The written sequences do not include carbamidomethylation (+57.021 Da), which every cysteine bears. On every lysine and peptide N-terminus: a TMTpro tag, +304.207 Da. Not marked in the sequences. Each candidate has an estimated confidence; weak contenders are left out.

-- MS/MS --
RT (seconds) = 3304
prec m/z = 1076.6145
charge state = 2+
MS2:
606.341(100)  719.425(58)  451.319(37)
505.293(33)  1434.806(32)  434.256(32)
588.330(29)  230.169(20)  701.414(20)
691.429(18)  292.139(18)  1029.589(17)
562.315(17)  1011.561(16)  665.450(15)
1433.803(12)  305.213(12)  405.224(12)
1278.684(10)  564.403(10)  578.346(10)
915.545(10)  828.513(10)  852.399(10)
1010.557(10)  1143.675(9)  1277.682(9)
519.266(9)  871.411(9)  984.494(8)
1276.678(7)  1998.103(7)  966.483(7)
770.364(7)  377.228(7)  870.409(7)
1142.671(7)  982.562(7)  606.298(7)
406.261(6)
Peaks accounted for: y1 +K (451.319), y2 +I (564.403), y3 +T (665.450), y4 +Y (828.513), y5 +S (915.545), y6 +N (1029.589), y7 +L (1142.671), y10 +PGH (1433.803), b1 +E (434.256), b2 +A (505.293), b3 +T (606.341), b4 +I (719.425), b7 +PGH (1010.557), b3-H2O (588.330), b4-H2O (701.414), a1 (406.261), a3 (578.346), a4 (691.429), a7 (982.562), int(PGH) (292.139), int(IPGH) (405.224), int(PGHLN) (519.266), int(PGHLNS) (606.298), whole tag (305.213), y7 13C (1143.675)
Proposed peptides:
#1 EATIPGHLNSYTIK (0.99)
Modifications: only the fixed ones | Calculated mass: 2151.2185 Da | Matched intensity: 75% | Cleavages seen: 11 of 13 | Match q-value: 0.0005 | From protein: Fibronectin (FN1, P02751) | Protein's organism: Homo sapiens

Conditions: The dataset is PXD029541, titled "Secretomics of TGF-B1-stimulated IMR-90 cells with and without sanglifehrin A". Biological source: Homo sapiens. Experimental condition: strain: IMR-90; material: lung fibroblast culture supernatant (secretome); method: TMT multiplexed, Orbitrap Fusion Lumos; extract: tryptic peptides. The protease used was trypsin.